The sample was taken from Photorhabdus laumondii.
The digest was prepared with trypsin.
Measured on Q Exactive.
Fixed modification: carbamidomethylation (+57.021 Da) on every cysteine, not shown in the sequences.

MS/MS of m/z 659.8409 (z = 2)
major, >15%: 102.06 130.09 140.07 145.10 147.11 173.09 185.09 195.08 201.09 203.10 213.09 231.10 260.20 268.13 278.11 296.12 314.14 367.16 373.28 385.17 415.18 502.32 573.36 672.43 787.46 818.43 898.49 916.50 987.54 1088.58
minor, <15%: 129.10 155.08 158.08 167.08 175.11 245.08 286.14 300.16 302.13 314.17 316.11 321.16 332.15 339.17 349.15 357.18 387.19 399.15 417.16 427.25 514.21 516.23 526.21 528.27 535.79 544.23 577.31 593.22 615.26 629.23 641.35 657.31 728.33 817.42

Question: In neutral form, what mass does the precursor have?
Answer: (m/z − 1.00728) × 2 = 1317.667 Da.

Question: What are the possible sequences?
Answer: ETTAEDVAELLK
Match confidence: 99%

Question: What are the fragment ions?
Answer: {"y8": 916.50, "y7": 787.46, "y9": 987.54, "b3-18": 314.14, "y10": 1088.58, "y5": 573.36, "a2": 203.10, "b2-18": 213.09, "internal-TA": 173.09, "y6": 672.43, "internal-TA-28": 145.10, "y3": 373.28, "b4-18": 385.17, "y1": 147.11, "internal-AE": 201.09, "y2": 260.20, "b2": 231.10, "y4": 502.32, "internal-AEDV": 415.18, "y8-18": 898.49, "a1": 102.06, "y1-17": 130.09, "internal-AEL": 314.17, "y1-18": 129.10, "internal-AED": 316.11, "internal-TAE": 302.13, "b3": 332.15, "y10-18^2+": 535.79, "internal-TA-18": 155.08, "internal-TAED": 417.16, "internal-DVA": 286.14, "b5-18": 514.21, "internal-AELL": 427.25, "internal-ED": 245.08, "internal-VAE": 300.16}

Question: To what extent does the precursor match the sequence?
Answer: The error is +0.7 ppm, given a calculated m/z of 659.8405.